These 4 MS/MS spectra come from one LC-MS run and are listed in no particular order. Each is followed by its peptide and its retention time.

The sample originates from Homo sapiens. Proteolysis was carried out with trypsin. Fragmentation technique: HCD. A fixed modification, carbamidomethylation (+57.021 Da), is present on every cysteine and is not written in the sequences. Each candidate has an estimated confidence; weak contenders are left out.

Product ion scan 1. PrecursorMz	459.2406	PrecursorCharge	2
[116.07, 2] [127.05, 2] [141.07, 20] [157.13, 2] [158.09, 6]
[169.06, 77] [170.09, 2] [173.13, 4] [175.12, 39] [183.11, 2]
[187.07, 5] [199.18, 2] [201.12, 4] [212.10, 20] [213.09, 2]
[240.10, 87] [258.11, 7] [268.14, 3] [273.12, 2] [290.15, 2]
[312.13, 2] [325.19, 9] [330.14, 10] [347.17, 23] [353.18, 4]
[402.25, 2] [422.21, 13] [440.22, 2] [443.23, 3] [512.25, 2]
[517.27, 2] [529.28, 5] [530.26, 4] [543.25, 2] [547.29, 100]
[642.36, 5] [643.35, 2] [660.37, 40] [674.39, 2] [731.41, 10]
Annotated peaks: 175.12 y1+ +R | 290.15 y2+ +D | 347.17 y3+ +G | 547.29 y5+ +SI | 660.37 y6+ +L | 731.41 y7+ +A | 187.07 b2+ +(ac)-SG | 258.11 b3+ +A | 158.09 y1-NH3+ | 273.12 y2-NH3+ | 330.14 y3-NH3+ | 443.23 y4-NH3+ | 529.28 y5-H2O+ | 530.26 y5-NH3+ | 642.36 y6-H2O+ | 169.06 b2-H2O+ | 240.10 b3-H2O+ | 353.18 b4-H2O+ | 440.22 b5-H2O+ | 173.13 internal-LS-CO | 183.11 internal-LS-H2O | 201.12 internal-LS
Match: (ac)-SGALSIGDR
Reliability: 99%
Retention time: 31.3 min

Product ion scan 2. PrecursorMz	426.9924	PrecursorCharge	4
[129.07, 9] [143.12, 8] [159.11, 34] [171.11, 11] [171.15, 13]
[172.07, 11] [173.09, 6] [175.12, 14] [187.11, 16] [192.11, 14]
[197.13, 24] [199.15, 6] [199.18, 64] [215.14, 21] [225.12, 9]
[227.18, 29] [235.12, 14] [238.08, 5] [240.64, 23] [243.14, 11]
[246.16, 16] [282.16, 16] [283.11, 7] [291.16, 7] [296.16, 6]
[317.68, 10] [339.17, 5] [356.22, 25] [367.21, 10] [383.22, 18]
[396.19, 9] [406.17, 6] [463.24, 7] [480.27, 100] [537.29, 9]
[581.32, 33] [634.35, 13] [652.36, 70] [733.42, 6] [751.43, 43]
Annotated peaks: 175.12 y1+ +R | 246.16 y2+ +A | 383.22 y3+ +H | 192.11 y3++ | 480.27 y4+ +P | 240.64 y4++ | 581.32 y5+ +T | 291.16 y5++ | 652.36 y6+ +A | 751.43 y7+ +V | 227.18 b2+ +II | 356.22 b3+ +E | 463.24 y4-NH3+ | 282.16 y5-H2O++ | 634.35 y6-H2O+ | 317.68 y6-H2O++ | 733.42 y7-H2O+ | 367.21 y7-H2O++ | 199.18 a2+ | 143.12 internal-VA-CO | 159.11 internal-SV-CO | 171.11 internal-VA | 171.15 internal-VV-CO | 172.07 internal-NG | 173.09 internal-AT | 187.11 internal-SV | 199.15 internal-VV | 215.14 internal-IE-CO | 225.12 internal-IE-H2O | 235.12 internal-PH | 243.14 internal-IE
Match: IIEINGQSVVATPHAR
Reliability: 99%
Retention time: 39.2 min

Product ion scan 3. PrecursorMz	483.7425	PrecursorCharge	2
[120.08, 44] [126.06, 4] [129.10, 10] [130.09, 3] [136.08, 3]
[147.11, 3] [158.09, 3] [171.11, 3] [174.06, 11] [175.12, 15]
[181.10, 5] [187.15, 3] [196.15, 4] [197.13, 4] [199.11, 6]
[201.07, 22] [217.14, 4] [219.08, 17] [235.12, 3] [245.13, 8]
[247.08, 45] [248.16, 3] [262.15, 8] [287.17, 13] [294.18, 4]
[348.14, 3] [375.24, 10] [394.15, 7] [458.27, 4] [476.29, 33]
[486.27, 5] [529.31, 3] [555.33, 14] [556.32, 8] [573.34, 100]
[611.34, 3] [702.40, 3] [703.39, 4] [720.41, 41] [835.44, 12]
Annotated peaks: 175.12 y1+ +R | 262.15 y2+ +S | 375.24 y3+ +I | 476.29 y4+ +T | 573.34 y5+ +P | 287.17 y5++ | 720.41 y6+ +F | 835.44 y7+ +D | 247.08 b2+ +MD | 394.15 b3+ +F | 158.09 y1-NH3+ | 245.13 y2-NH3+ | 458.27 y4-H2O+ | 555.33 y5-H2O+ | 702.40 y6-H2O+ | 703.39 y6-NH3+ | 219.08 a2+ | 171.11 internal-PT-CO | 181.10 internal-PT-H2O | 199.11 internal-PT | 120.08 F immonium
Match: MDFPTISR
Reliability: 99%
Retention time: 43.2 min

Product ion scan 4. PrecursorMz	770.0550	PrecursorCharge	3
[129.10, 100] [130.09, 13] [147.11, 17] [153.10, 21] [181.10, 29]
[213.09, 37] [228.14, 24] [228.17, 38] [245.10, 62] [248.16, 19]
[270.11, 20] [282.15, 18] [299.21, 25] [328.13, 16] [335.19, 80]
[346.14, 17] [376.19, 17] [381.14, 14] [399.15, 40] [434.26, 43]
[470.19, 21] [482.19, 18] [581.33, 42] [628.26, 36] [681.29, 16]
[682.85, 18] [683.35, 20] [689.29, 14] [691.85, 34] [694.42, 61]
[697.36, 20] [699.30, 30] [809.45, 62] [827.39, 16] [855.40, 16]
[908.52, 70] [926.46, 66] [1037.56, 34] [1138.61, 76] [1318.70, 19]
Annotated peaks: 147.11 y1+ +K | 248.16 y2+ +T | 335.19 y3+ +S | 434.26 y4+ +V | 581.33 y5+ +F | 694.42 y6+ +L | 809.45 y7+ +D | 908.52 y8+ +V | 1037.56 y9+ +E | 1138.61 y10+ +T | 691.85 y12++ +PM(ox) | 228.17 b2+ +VK | 299.21 b3+ +A | 697.36 b7+ | 926.46 b9+ +TQ | 129.10 y1-H2O+ | 130.09 y1-NH3+ | 1318.70 y12-CH4SO+ | 682.85 y12-H2O++ | 213.09 internal-PD | 245.10 internal-PM(ox) | 270.11 internal-PDG | 328.13 internal-PM(ox)T-H2O | 346.14 internal-PM(ox)T | 376.19 internal-DLF | 399.15 internal-PDGE | 628.26 internal-PDGETQ | 689.29 internal-PM(ox)TEVD | 683.35 y12-H2O++ isotope
Match: VKAPDGETQPM(ox)TEVDLFVSTK
Reliability: 99%
Retention time: 47.8 min